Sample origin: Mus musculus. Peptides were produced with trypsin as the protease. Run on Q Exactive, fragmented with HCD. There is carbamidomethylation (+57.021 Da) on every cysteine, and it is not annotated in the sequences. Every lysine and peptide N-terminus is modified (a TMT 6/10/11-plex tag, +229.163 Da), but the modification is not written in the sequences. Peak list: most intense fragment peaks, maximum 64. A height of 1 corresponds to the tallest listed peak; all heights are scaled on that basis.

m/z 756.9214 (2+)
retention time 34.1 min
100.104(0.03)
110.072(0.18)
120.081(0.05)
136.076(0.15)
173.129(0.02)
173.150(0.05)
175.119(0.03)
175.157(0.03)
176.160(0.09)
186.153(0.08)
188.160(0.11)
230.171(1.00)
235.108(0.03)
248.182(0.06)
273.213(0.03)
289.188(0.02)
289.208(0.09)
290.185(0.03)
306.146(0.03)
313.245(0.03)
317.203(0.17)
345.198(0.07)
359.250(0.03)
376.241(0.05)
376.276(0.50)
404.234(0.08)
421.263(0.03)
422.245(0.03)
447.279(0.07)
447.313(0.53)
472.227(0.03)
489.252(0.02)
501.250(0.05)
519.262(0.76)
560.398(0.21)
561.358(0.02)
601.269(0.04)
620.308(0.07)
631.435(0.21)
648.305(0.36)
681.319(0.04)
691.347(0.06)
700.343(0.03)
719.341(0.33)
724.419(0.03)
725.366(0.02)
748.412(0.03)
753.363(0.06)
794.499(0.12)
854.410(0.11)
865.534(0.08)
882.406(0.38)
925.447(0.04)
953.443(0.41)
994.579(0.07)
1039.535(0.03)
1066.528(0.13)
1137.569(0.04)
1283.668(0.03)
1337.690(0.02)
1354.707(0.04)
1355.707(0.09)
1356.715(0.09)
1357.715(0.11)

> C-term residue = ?
Lysine, written K.

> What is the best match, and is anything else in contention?
SSDEAYAIAK
Estimated confidence: 99%

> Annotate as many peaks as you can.
376.276 y1 +K; 447.313 y2 +A; 560.398 y3 +I; 631.435 y4 +A; 794.499 y5 +Y; 865.534 y6 +A; 994.579 y7 +E; 317.203 b1 +S; 404.234 b2 +S; 519.262 b3 +D; 648.305 b4 +E; 719.341 b5 +A; 882.406 b6 +Y; 953.443 b7 +A; 1066.528 b8 +I; 1137.569 b9 +A; 359.250 y1-NH3; 501.250 b3-H2O; 289.208 a1; 376.241 a2; 620.308 a4; 691.347 a5; 854.410 a6; 925.447 a7; 748.412 precursor-NH3 2+; 235.108 internal AY; 306.146 internal AYA; 136.076 Y immonium; 230.171 cleaved tag

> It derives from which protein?
Succinate--CoA ligase [ADP-forming] subunit beta, mitochondrial (Sucla2, Q9Z2I9), residues 79 to 88.

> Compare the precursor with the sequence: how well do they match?
Error in ppm: +3.0 (calculated m/z 756.9191).

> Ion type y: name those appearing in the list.
y1, y2, y3, y4, y5, y6 and y7.

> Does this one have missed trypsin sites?
There are none.